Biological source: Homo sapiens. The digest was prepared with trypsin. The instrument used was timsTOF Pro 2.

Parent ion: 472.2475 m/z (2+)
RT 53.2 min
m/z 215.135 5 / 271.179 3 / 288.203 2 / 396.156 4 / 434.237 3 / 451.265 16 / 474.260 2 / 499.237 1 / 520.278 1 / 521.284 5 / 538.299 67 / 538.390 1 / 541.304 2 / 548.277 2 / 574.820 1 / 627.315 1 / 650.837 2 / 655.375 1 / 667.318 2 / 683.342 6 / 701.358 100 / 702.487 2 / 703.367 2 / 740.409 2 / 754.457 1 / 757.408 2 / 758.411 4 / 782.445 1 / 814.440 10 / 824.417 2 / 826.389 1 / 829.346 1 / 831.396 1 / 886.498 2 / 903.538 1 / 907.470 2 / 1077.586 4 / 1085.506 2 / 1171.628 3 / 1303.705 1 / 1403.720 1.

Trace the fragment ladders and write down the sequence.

The precursor m/z of 472.2475 at charge 2+ translates to a neutral mass of 942.480 Da.

Beginning at water plus a proton (19.018), read the y ions from the C-terminus:
y2 288.203: +269.185 = a gap that could be L/I + R
y3 451.265: +163.062 = Y
y4 538.299: +87.034 = S
y5 701.358: +163.059 = Y
y6 814.440: +113.082 = L/I
MH+ minus the last y ion: 129.05 = E

What the steps support is ELYSY[269.185]; they leave the rest open. Mass does not tell L from I, so L stands for either.

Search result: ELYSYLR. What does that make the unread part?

Gap 269.185 -> LR (269.185)
Its calculated mass is 942.481 Da, and the precursor gives 942.480.

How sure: 99%
Assigned peaks: a2 215.135 | y2-NH3 271.179 | y2 288.203 | y3-NH3 434.237 | y3 451.265 | y4-H2O 520.278 | y4 538.299 | y5-H2O 683.342 | y5 701.358 | y6 814.440